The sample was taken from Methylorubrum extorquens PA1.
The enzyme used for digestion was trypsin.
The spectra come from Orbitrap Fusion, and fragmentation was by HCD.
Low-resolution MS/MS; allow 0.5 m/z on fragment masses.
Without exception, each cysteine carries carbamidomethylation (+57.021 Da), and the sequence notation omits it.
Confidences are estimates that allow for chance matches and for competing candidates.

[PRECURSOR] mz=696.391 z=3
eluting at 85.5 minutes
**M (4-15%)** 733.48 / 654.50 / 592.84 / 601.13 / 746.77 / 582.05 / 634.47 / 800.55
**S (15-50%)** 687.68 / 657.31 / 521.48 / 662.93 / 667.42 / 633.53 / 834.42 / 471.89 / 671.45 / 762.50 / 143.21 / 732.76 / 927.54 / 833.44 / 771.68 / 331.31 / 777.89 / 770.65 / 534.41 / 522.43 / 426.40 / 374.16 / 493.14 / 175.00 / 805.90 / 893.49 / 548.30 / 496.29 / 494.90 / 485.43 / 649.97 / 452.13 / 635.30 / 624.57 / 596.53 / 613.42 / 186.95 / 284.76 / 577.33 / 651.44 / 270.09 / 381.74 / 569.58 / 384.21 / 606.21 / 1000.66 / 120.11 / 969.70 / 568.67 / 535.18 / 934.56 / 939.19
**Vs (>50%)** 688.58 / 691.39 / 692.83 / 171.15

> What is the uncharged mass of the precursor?
By the relation M = (m/z − 1.00728) × 3, M is 2086.151 Da.

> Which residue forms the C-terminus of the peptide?
Arginine, R.

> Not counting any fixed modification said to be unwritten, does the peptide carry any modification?
No.

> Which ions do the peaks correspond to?
120.11 = immonium F, 143.21 = a2, 171.15 = b2, 374.16 = y3, 381.74 = y6 2+, 485.43 = b12 2+, 521.48 = y4, 577.33 = b14 2+, 634.47 = y5, 671.45 = b8, 762.50 = y6, 833.44 = y7, 934.56 = y8, 969.70 = b12

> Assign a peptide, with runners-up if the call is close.
VAVVTGGSAGIGLATAQLFAQR
Estimated confidence: 99%
Alternative assignments: none found

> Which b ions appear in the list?
b2, b8, b12 and b14.

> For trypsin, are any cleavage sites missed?
None.